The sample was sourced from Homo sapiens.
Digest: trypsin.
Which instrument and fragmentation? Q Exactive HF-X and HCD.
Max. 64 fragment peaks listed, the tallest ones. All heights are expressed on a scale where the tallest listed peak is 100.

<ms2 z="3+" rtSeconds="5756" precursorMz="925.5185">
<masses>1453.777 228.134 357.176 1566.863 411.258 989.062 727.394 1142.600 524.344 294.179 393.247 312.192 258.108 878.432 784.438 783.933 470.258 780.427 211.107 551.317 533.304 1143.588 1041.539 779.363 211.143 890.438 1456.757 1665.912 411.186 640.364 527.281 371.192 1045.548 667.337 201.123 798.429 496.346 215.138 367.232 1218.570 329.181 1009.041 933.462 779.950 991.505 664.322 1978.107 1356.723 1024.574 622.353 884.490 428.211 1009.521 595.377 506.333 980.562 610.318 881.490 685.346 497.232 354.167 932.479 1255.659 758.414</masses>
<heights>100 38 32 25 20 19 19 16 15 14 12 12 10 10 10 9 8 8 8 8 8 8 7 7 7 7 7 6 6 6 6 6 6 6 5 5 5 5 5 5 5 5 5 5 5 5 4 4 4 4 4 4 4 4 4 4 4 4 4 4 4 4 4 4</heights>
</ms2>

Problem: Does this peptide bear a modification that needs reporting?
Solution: Negative.

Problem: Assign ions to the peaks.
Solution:
1041.539: y9
1142.600: y10 +T
1255.659: y11 +I
1356.723: y12 +T
1453.777: y13 +P
1566.863: y14 +L
783.933: y14^2
1665.912: y15 +V
989.062: y18^2 +PLT
1024.574: y19^2 +A
228.134: b2 +VQ
357.176: b3 +E
470.258: b4 +L
527.281: b5 +G
640.364: b6 +L
727.394: b7 +S
798.429: b8 +A
211.107: b2-NH3
622.353: b6-H2O
780.427: b8-H2O
329.181: a3
201.123: internal LS
211.143: internal PL
215.138: internal LT
258.108: internal QE
294.179: internal PLT-H2O
312.192: internal PLT
371.192: internal QEL
411.258: internal PLTV
428.211: internal QELG
524.344: internal PLTVL
784.438: y14^2 iso1

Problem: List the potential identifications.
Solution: VQELGLSAPLTVLPTITCGHTIEILR, confident, 99%

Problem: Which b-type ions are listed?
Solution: b2, b3, b4, b5, b6, b7 and b8.

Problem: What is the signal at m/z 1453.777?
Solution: The signal at m/z 1453.777 is annotated y13: the last 13 residues (PTITCGHTIEILR), charge 1+.

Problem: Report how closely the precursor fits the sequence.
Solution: The computed m/z is 925.5210; the error is therefore -2.7 ppm.